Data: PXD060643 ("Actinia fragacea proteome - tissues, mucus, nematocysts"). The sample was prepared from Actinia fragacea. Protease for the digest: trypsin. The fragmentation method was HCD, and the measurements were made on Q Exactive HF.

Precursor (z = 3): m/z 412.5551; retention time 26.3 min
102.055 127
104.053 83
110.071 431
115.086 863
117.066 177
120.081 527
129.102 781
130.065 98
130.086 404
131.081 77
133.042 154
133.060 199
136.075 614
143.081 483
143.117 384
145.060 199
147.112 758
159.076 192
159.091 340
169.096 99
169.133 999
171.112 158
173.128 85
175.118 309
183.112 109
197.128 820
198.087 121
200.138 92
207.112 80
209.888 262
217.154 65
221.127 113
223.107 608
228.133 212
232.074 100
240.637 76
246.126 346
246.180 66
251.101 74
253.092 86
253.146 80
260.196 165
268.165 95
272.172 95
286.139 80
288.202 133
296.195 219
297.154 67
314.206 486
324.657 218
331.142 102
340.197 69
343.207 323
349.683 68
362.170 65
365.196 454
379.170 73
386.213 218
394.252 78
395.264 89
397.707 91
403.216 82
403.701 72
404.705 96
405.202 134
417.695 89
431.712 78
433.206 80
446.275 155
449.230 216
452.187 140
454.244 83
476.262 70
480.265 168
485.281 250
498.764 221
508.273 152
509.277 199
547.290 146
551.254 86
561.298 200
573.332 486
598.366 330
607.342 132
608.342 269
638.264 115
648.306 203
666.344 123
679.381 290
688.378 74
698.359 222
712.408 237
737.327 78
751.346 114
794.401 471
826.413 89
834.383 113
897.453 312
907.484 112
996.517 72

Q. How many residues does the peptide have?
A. Length: 11 residues.

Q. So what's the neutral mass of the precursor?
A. Mass (neutral) 1234.643 Da, computed as (m/z − 1.00728) × 3.

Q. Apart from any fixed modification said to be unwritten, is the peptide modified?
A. None to report.

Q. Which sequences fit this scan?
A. AAPVAQHDWLK
P(correct): 99%

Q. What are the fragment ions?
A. {"a2": 115.086, "y1-H2O": 129.102, "y1": 147.112, "b2": 143.081, "y9³⁺": 365.196, "imm H": 110.071, "y1-NH3": 130.086, "imm W": 159.091, "y7": 897.453, "y5": 698.359, "y8²⁺": 498.764, "y7²⁺": 449.230, "internal PVAQHD": 648.306, "y4": 561.298, "y2": 260.196, "y3": 446.275, "y9²⁺": 547.290, "internal AQHD": 452.187, "y6-NH3²⁺": 405.202, "y6-H2O²⁺": 404.705, "internal APV": 268.165, "y6": 826.413, "y8": 996.517, "y5²⁺": 349.683}